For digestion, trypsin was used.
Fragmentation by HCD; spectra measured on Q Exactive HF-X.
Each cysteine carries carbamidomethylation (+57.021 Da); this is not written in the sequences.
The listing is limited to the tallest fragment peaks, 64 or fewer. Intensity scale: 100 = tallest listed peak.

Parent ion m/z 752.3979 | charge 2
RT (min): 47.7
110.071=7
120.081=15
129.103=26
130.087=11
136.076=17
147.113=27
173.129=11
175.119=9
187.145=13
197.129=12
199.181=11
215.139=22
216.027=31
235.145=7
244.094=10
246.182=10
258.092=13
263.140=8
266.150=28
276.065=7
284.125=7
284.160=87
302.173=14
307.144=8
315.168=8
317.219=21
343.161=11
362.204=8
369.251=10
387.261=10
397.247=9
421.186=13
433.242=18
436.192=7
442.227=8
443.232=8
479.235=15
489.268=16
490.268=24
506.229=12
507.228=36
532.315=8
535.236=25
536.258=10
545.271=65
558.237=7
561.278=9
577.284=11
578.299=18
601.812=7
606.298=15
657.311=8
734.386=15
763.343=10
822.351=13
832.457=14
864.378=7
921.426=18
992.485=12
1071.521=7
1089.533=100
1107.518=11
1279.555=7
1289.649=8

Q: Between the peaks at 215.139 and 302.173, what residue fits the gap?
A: Observed 87.034, residue mass 87.032, matched to serine (S).

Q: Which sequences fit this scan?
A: LTSLPCTAQVASQK
Chance of being right: 0.99

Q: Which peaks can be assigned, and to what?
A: 1089.533 y10, 284.160 b3-H2O, 545.271 y10^2+, 147.113 y1, 129.103 y1-H2O, 215.139 b2, 433.242 y4, 832.457 y8, 302.173 b3, 187.145 a2, 258.092 int(PC), 992.485 y9, 197.129 b2-H2O, 130.087 y1-NH3, 536.258 y10-H2O^2+, 397.247 b4-H2O, 532.315 y5, 362.204 y3, 1289.649 y12, 558.237 int(PCTAQ), 601.812 y11^2+, 1071.521 y10-H2O

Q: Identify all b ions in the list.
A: b2 and b3.